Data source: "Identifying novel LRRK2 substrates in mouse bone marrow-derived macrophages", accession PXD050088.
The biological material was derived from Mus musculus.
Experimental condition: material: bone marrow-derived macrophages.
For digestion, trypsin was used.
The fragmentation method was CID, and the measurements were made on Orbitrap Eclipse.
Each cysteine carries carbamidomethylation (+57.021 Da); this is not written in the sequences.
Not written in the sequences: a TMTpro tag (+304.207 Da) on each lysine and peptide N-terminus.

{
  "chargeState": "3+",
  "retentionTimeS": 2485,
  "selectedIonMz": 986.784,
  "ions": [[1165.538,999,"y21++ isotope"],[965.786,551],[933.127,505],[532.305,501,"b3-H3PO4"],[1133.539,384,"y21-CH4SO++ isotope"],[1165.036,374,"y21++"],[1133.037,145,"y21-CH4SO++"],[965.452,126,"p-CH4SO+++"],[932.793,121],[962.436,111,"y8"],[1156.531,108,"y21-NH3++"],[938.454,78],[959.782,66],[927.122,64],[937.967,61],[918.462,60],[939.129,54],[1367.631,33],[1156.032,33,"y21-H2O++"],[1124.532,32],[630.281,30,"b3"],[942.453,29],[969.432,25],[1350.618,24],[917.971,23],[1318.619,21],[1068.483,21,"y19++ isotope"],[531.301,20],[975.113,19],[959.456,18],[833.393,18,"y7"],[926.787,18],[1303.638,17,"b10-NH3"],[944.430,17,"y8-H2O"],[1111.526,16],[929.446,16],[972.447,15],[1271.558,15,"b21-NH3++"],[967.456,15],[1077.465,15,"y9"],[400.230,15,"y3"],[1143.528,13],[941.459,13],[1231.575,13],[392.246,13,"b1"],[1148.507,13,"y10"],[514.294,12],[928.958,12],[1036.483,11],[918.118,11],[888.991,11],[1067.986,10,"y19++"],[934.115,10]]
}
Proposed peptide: SGT[Phospho]PPRPGSVTNM[Oxidation]QADECTATPQR (0.85)
PTMs: phosphorylation on T3 and oxidation on M13
Calculated mass: 2957.3333 Da
Backbone bonds with an ion: 8 of 23
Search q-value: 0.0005
Source protein: Serine/arginine repetitive matrix protein 2 (Srrm2, Q8BTI8)
Species: Mus musculus
Residues whose order the peaks leave open: G2-T3, R6-Q14, C18-T21, P22-R24